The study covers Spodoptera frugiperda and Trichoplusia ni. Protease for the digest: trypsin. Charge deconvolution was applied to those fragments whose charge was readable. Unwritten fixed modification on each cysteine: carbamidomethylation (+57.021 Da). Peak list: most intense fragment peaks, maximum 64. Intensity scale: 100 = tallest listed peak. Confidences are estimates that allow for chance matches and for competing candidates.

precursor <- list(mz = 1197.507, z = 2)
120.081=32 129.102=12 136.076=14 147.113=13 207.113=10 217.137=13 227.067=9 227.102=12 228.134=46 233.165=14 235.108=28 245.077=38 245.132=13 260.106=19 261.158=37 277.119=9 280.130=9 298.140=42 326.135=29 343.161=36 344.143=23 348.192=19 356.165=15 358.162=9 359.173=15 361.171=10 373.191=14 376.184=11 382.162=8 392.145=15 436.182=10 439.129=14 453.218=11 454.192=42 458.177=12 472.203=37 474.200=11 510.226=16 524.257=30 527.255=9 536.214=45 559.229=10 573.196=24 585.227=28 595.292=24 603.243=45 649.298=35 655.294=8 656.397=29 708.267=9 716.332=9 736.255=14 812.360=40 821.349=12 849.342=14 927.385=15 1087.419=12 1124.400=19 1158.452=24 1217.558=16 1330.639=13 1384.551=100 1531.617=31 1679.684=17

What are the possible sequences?
EDVQMIFFPEACDYLCDNK - near certain

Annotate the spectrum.
* 1384.551 = y11
* 228.134 = internal VQ
* 536.214 = y4
* 603.243 = b5
* 454.192 = b4-18
* 298.140 = internal PEA
* 812.360 = y6
* 245.077 = b2
* 261.158 = y2
* 472.203 = b4
* 343.161 = internal DVQ
* 649.298 = y5
* 120.081 = F immonium
* 1531.617 = y12
* 326.135 = b3-18
* 585.227 = b5-18
* 573.196 = internal PEACD
* 1158.452 = y9
* 344.143 = b3
* 260.106 = internal QM
* 927.385 = y7
* 359.173 = internal VQM
* 439.129 = internal CDY
* 136.076 = Y immonium
* 373.191 = internal QMI
* 147.113 = y1
* 245.132 = internal MI
* 217.137 = internal MI-28
* 129.102 = y1-18
* 1087.419 = y8
* 227.102 = internal PE
* 376.184 = y3
* 474.200 = internal DVQM
* 716.332 = b6
* 280.130 = internal PEA-18
* 227.067 = b2-18

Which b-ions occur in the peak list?
b2, b3, b4, b5 and b6.

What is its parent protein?
Nitrilase and fragile histidine triad fusion protein NitFhit (LOC118280477, A0A9R0DJ56, Spodoptera frugiperda), residues 59 to 77; the same sequence is also encoded elsewhere (other genes: 1).

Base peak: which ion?
m/z 1384.551 is due to y11, that is, the last 11 residues (PEACDYLCDNK), charge 1+.